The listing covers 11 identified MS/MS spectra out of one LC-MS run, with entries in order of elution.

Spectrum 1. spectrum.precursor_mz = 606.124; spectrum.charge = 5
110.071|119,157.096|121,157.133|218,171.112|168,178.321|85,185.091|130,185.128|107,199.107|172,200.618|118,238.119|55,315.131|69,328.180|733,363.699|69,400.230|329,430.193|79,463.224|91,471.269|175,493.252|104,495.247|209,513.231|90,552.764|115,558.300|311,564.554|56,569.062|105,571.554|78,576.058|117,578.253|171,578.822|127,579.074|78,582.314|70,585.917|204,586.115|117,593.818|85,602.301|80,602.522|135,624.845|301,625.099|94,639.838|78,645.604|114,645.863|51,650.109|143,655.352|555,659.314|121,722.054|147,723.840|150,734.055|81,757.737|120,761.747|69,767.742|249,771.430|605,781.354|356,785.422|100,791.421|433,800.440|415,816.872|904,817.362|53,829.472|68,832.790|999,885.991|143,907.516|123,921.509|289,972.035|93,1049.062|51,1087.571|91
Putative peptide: TPSGSTPSPALAPRPPPRPPTTHAPSAPAGR
Confidence in the match: strong, 90%
Modifications: none
Theoretical neutral mass: 3025.5846 Da
Share of listed intensity explained: 56%
Protein: mitogen-activated protein kinase kinase (AAT19DRAFT_15073, A0A2T0A9M0)
Position in protein: 227-257
Taxon: Rhodotorula toruloides
Measured neutral mass: 3025.584 Da
Fragment ions:
832.790 y25+++
328.180 y7++
771.430 y23+++
655.352 y7
791.421 b24+++
800.440 y24+++
400.230 y4
558.300 y6
767.742 b23+++
157.133 int(AL-CO)
585.917 y30^5
471.269 y5
199.107 b2
171.112 a2
722.054 b22+++
602.522 precursor-H2O^5
185.091 int(PS)
157.096 int(PS-CO)
110.071 H immonium
200.618 y4++
586.115 y30^5 iso1
185.128 int(AL)
513.231 b6-H2O
430.193 b5
363.699 y8++

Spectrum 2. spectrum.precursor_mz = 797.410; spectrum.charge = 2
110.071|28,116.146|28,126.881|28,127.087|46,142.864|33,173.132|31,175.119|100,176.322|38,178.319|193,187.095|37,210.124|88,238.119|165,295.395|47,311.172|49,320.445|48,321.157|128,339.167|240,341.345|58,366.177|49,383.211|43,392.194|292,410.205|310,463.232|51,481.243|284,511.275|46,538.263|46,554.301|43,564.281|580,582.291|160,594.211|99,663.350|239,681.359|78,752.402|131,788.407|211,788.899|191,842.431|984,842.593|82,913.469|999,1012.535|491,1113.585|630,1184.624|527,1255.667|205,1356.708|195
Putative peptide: (ac)-PQAAATVAPFSQAHR
Confidence in the match: very strong, 99%
Modifications: acetylation on the N-terminus
Theoretical neutral mass: 1592.8059 Da
Share of listed intensity explained: 83%
Protein: NADH dehydrogenase [ubiquinone] 1 beta subcomplex subunit 9 (Rt10032_c02g1154, A0A511K9S9)
Position in protein: 2-16
Taxon: Rhodotorula toruloides
Measured neutral mass: 1592.805 Da
Fragment ions:
913.469 y8
842.431 y7
1113.585 y10
564.281 b6-H2O
1184.624 y11
1012.535 y9
410.205 b4
392.194 b4-H2O
481.243 b5
339.167 b3
663.350 b7-H2O
788.407 precursor-H2O++
1255.667 y12
788.899 precursor-NH3++
582.291 b6
752.402 b8
321.157 b3-H2O
175.119 y1
681.359 b7
463.232 b5-H2O
311.172 a3
511.275 y4
110.071 H immonium

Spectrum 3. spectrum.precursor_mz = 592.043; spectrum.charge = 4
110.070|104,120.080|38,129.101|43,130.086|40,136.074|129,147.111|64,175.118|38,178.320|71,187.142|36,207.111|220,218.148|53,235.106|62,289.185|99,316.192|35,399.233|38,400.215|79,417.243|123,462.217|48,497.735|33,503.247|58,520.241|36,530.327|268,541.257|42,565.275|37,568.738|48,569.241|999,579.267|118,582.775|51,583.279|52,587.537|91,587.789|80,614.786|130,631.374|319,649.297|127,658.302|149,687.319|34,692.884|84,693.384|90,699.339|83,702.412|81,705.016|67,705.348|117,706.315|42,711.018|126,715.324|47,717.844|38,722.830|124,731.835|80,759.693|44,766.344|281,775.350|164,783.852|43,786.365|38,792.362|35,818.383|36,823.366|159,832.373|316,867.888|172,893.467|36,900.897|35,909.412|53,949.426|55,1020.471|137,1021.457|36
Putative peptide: AYVDRDASAAHASFSNATLQAAK
Confidence in the match: very strong, 99%
Modifications: none
Theoretical neutral mass: 2364.1458 Da
Share of listed intensity explained: 63%
Measured neutral mass: 2364.143 Da
Fragment ions:
631.374 y6
832.373 b16++
766.344 b15-H2O++
530.327 y5
207.111 a2
867.888 b17++
775.350 b15++
823.366 b16-H2O++
658.302 b13++
1020.471 b10
614.786 b12++
136.074 Y immonium
649.297 b13-H2O++
711.018 y21+++
722.830 b14-H2O++
417.243 y4
579.267 b11++
110.070 H immonium
289.185 y3
587.537 precursor-H2O++++
702.412 y7
587.789 precursor-NH3++++
731.835 b14++
400.215 y4-NH3
147.111 y1
235.106 b2
949.426 b9
218.148 y2
909.412 b18-H2O++
129.101 y1-H2O
130.086 y1-NH3
399.233 y4-H2O
120.080 F immonium
316.192 y6++

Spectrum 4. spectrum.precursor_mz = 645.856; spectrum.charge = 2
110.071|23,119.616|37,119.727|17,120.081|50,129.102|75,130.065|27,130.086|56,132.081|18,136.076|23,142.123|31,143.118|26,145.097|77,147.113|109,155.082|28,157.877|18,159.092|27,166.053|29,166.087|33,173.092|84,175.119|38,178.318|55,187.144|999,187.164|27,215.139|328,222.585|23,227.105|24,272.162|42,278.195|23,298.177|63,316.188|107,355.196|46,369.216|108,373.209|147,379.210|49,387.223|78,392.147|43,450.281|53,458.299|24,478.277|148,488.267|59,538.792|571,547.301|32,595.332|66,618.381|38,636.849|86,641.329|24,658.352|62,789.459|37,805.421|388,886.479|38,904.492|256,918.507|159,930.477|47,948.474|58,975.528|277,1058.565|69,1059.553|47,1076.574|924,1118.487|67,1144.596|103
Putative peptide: TITAVFREPEK
Confidence in the match: very strong, 99%
Modifications: none
Theoretical neutral mass: 1289.6980 Da
Share of listed intensity explained: 84%
Protein: Golgi-body localization protein domain-domain containing protein (FGENESH: predicted gene_14.17, A0A0K3CTQ6)
Position in protein: 2048-2058
Taxon: Rhodotorula toruloides
Measured neutral mass: 1289.697 Da
Fragment ions:
187.144 a2
1076.574 y9
538.792 y9++
805.421 y6
215.139 b2
975.528 y8
904.492 y7
918.507 b8
373.209 y3
147.113 y1
369.216 b4-H2O
316.188 b3
1144.596 b10
636.849 precursor-H2O++
173.092 int(TA)
387.223 b4
145.097 int(TA-CO)
129.102 y1-H2O
1058.565 y9-H2O
595.332 y10++
298.177 b3-H2O
658.352 y5
488.267 y8++
130.086 y1-NH3
120.081 F immonium
1059.553 y9-NH3
355.196 y3-H2O
272.162 int(TAV)
886.479 y7-H2O
789.459 b7
155.082 int(TA-H2O)
641.329 y5-NH3
227.105 int(EP)

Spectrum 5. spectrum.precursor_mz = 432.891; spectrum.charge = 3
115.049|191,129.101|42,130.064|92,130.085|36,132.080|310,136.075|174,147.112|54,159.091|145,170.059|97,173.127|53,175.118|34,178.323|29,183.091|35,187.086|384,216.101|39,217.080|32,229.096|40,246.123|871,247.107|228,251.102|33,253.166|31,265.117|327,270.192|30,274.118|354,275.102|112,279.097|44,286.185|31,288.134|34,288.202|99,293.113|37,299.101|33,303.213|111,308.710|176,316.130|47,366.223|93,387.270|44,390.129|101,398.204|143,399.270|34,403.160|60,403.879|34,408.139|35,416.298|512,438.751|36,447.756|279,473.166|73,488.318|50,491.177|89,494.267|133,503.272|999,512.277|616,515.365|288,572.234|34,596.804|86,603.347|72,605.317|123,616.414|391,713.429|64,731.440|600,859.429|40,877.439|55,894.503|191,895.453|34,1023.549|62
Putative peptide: SWEYDTVLRK
Confidence in the match: very strong, 99%
Modifications: none
Theoretical neutral mass: 1295.6510 Da
Share of listed intensity explained: 75%
Measured neutral mass: 1295.651 Da
Fragment ions:
503.272 y8-H2O++
246.123 a2
512.277 y8++
731.440 y6
416.298 y3
616.414 y5
274.118 b2
265.117 int(EY-CO)
515.365 y4
447.756 y7++
894.503 y7
308.710 y5++
136.075 Y immonium
159.091 W immonium
605.317 y9++
275.102 int(EY-H2O)
303.213 y2
390.129 int(EYD-H2O)
366.223 y6++
596.804 y9-NH3++
713.429 y6-H2O
1023.549 y8
403.160 b3
147.112 y1
316.130 int(WE)
279.097 int(YD)
129.101 y1-H2O
293.113 int(EY)
130.085 y1-NH3
438.751 y7-H2O++
408.139 int(EYD)
399.270 y3-NH3
288.134 int(WE-CO)
403.879 y9+++
251.102 int(YD-CO)
217.080 int(DT)
286.185 y2-NH3
270.192 int(LR)

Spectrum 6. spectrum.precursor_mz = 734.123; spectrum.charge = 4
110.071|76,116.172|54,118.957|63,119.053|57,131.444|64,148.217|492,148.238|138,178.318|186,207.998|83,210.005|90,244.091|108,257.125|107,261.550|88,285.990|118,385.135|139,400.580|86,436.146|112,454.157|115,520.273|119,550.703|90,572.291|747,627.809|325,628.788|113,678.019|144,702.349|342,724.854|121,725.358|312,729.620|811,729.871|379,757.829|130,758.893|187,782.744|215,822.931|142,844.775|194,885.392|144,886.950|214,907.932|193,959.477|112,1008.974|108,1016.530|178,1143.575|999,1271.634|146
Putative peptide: QDGTSVASRPPPLDLQQPSTSTSHLSAR
Confidence in the match: strong, 90%
Modifications: none
Theoretical neutral mass: 2932.4639 Da
Share of listed intensity explained: 64%
Measured neutral mass: 2932.463 Da
Fragment ions:
1143.575 y11
729.620 precursor-H2O++++
572.291 y11++
729.871 precursor-NH3++++
702.349 b14-H2O++
627.809 y12-NH3++
782.744 y22+++
886.950 b17-H2O++
844.775 y24+++
758.893 b15-H2O++
1016.530 y19++
1271.634 y12
678.019 y19+++
822.931 b16-H2O++
385.135 b4-NH3
520.273 int(PPPLD)
244.091 b2
257.125 int(QQ)
110.071 H immonium

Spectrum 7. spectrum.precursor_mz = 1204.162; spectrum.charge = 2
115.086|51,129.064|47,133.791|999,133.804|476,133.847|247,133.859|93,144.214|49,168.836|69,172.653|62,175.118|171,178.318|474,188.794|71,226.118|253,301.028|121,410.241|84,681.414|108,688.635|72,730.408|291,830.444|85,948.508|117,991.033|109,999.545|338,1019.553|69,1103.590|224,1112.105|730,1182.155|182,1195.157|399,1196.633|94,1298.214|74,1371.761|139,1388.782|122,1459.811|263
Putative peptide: LAPQPGIAAEAPQPTAAAAPVPGRR
Confidence in the match: strong, 90%
Modifications: none
Theoretical neutral mass: 2406.3132 Da
Share of listed intensity explained: 52%
Measured neutral mass: 2406.309 Da
Fragment ions:
1112.105 y23++
1195.157 precursor-H2O++
999.545 y21++
730.408 y15++
1459.811 y15
226.118 int(PQ)
1103.590 y23-NH3++
175.118 y1
1371.761 y14-NH3
1388.782 y14
948.508 b10
991.033 y21-NH3++
681.414 y6
830.444 y17++
410.241 b4
1019.553 b11

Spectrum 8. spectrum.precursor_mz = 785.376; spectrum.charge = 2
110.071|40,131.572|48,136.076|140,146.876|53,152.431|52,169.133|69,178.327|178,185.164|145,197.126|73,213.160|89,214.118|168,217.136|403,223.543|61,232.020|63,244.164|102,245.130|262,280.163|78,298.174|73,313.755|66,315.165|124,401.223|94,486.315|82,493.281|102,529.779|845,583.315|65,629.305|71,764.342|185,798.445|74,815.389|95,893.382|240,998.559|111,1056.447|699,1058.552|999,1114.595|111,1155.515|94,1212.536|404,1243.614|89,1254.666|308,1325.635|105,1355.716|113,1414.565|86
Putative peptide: MLLGVYEGGASDETK
Confidence in the match: strong, 90%
Modifications: none
Theoretical neutral mass: 1568.7392 Da
Share of listed intensity explained: 33%
Measured neutral mass: 1568.737 Da
Fragment ions:
1056.447 y10
1212.536 y12
217.136 a2
245.130 b2
893.382 y9
764.342 y8
136.076 Y immonium
1155.515 y11

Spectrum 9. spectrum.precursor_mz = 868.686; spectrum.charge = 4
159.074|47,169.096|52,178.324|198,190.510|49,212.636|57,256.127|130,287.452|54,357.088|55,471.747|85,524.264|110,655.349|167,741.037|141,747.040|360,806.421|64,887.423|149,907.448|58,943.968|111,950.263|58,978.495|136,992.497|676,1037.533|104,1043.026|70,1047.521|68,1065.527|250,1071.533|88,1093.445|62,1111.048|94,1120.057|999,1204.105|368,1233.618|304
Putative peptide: LRGFGSTSTASPAPGTPLGLSTSGHGSFTSPGTPAGR
Confidence in the match: strong, 90%
Modifications: none
Theoretical neutral mass: 3470.7179 Da
Share of listed intensity explained: 85%
Measured neutral mass: 3470.715 Da
Fragment ions:
1120.057 y24++
992.497 y21++
1204.105 y26++
747.040 y24+++
1233.618 b13
1065.527 b11
655.349 y7
887.423 y19++
978.495 b10
256.127 int(ASP)
943.968 y20++
524.264 b11-H2O++
1037.533 a11
1111.048 y24-H2O++
1071.533 y23++
1043.026 y22++
1047.521 b11-H2O
806.421 b8
907.448 b9
169.096 int(PA)
159.074 int(AS)

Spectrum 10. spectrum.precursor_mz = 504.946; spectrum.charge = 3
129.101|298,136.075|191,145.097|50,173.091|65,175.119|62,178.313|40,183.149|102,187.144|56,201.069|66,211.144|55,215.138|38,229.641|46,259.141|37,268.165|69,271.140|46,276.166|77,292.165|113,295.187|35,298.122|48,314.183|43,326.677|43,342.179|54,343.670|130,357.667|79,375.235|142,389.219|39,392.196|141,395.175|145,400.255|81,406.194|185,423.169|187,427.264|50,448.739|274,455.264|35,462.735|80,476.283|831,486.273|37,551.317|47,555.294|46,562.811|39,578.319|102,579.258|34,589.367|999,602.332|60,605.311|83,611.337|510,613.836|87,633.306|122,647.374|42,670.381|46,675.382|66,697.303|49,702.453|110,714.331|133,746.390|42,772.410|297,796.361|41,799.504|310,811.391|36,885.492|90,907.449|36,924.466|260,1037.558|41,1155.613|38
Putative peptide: YKPPC(nem)PIITVTR
Confidence in the match: very strong, 99%
Modifications: N-ethylmaleimide on C5
Theoretical neutral mass: 1511.8170 Da
Share of listed intensity explained: 67%
Measured neutral mass: 1511.816 Da
Fragment ions:
589.367 y5
476.283 y4
611.337 y10++
799.504 y7
924.466 b7
136.075 Y immonium
423.169 int(PPC(nem))
406.194 b6++
375.235 y3
714.331 b5
633.306 int(PPC(nem)PI)
292.165 b2
702.453 y6
183.149 int(PI-CO)
400.255 y7++
462.735 b7++
357.667 b5++
276.166 y2
675.382 y11++
175.119 y1
602.332 y10-H2O++
187.144 int(IT-CO)
211.144 int(PI)
697.303 b5-NH3
229.641 y4-H2O++
746.390 int(PPC(nem)PII)
1037.558 b8
562.811 y9++
389.219 b3
215.138 int(IT)
259.141 y2-NH3
486.273 b4
907.449 b7-NH3
295.187 y5++

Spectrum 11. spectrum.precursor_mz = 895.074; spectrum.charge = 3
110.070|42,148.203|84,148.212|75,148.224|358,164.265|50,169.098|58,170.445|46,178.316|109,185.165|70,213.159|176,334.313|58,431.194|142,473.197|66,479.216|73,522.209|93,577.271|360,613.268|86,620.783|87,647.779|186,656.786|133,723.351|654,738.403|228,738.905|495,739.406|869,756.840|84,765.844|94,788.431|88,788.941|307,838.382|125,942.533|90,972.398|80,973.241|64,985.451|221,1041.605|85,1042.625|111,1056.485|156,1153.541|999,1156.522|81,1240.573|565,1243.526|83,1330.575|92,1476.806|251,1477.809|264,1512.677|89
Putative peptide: ASGAM(ox)GSHGPSSLSSLSPAFDPFMNSK
Confidence in the match: strong, 90%
Modifications: oxidation on M5
Theoretical neutral mass: 2682.2054 Da
Share of listed intensity explained: 50%
Measured neutral mass: 2682.200 Da
Fragment ions:
1153.541 y10
723.351 y6
1240.573 y11
577.271 y10++
985.451 y8
1056.485 y9
431.194 int(PAFD)
656.786 b15-H2O++
838.382 y7
765.844 b17++
522.209 b12++
1330.575 b15
1512.677 b17-H2O
620.783 y11++
613.268 b14-H2O++
756.840 b17-H2O++
1243.526 b14
1156.522 b13
169.098 int(PA)
110.070 H immonium

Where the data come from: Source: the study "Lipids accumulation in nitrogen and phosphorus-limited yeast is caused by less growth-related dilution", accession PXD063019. The study covers Yarrowia lipolytica and Rhodotorula toruloides. The study tests whether lipid accumulation in nitrogen- or phosphorus-limited oleaginous yeasts comes from higher lipid biosynthetic flux or from less dilution by growth, using 13C-glucose tracing and quantitative proteomics in Rhodotorula toruloides and Yarrowia lipolytica. These runs are label-free, absolute-quantification proteomics of R. toruloides lysate spiked with the UPS2 standard and fractionated by reverse-phase HPLC. Experimental condition: strain: IFO0880; material: cells; method: label-free data-dependent acquisition, Orbitrap Fusion Lumos. Digestion enzyme: trypsin. MS/MS fragmentation: HCD.